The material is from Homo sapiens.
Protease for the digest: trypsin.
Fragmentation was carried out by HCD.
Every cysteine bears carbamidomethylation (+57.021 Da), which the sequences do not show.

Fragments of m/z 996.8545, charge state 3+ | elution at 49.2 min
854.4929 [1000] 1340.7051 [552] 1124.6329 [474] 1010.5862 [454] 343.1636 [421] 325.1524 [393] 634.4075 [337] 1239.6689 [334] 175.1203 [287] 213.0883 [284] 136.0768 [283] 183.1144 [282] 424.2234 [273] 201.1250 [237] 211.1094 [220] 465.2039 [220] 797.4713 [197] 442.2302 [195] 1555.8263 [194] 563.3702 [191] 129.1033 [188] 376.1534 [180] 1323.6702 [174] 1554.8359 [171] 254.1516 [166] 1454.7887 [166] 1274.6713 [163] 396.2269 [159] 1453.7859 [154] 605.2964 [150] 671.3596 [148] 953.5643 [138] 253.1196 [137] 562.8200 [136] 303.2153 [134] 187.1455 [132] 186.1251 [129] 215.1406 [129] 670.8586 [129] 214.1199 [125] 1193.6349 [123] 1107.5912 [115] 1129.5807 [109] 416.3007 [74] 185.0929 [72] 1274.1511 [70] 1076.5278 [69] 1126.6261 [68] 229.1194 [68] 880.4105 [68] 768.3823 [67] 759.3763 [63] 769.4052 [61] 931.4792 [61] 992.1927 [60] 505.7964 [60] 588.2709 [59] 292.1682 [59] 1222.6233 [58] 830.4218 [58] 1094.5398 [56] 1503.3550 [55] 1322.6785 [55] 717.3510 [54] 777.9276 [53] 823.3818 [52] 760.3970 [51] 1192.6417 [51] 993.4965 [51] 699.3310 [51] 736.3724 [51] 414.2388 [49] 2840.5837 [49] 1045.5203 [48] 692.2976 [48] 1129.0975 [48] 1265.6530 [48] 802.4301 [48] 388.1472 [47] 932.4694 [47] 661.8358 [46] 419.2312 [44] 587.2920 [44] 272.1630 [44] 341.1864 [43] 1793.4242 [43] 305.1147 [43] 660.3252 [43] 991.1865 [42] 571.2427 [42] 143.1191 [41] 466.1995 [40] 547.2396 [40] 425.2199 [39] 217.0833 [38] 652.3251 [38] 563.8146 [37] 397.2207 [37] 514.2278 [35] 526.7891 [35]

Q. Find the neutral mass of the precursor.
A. The value is 2987.542 Da, the product of (m/z − 1.00728) and 3.

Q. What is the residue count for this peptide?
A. The peptide has 27 residues.

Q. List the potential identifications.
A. EVNVYKSEDSLGLTITDNGVGYAFIKR, probability 99%

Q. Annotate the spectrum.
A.
- immonium Y, 136.0768
- y1, 175.1203
- internal-VN-CO, 186.1251
- internal-LT-CO, 187.1455
- a2, 201.1250
- b2-H2O, 211.1094
- internal-VN, 214.1199
- internal-LT, 215.1406
- internal-SE, 217.0833
- b2, 229.1194
- internal-GLT-H2O, 254.1516
- internal-GLT, 272.1630
- internal-YK, 292.1682
- y2, 303.2153
- b3-H2O, 325.1524
- b3, 343.1636
- internal-TDNG, 388.1472
- a4, 414.2388
- y3, 416.3007
- b4-H2O, 424.2234
- b4, 442.2302
- y9²⁺, 505.7964
- y10²⁺, 562.8200
- y4, 563.3702
- b5-H2O, 587.2920
- b5-NH3, 588.2709
- b5, 605.2964
- y5, 634.4075
- y12²⁺, 670.8586
- y12²⁺ 13C, 671.3596
- b14-H2O²⁺, 759.3763
- b14²⁺, 768.3823
- y14-NH3²⁺, 769.4052
- y14²⁺, 777.9276
- y6, 797.4713
- y7, 854.4929
- y8, 953.5643
- prec-NH3³⁺, 991.1865
- y9, 1010.5862
- y10-NH3, 1107.5912
- y10, 1124.6329
- y22²⁺, 1192.6417
- y11-NH3, 1222.6233
- y23-NH3²⁺, 1265.6530
- y12-NH3, 1323.6702
- y12, 1340.7051
- y13, 1453.7859
- y13 13C, 1454.7887
- y14, 1554.8359
- y14 13C, 1555.8263

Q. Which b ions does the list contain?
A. b2, b3, b4, b5 and b14.

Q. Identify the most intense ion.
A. It is y7 at m/z 854.4929: the last 7 residues (GYAFIKR), charge 1+.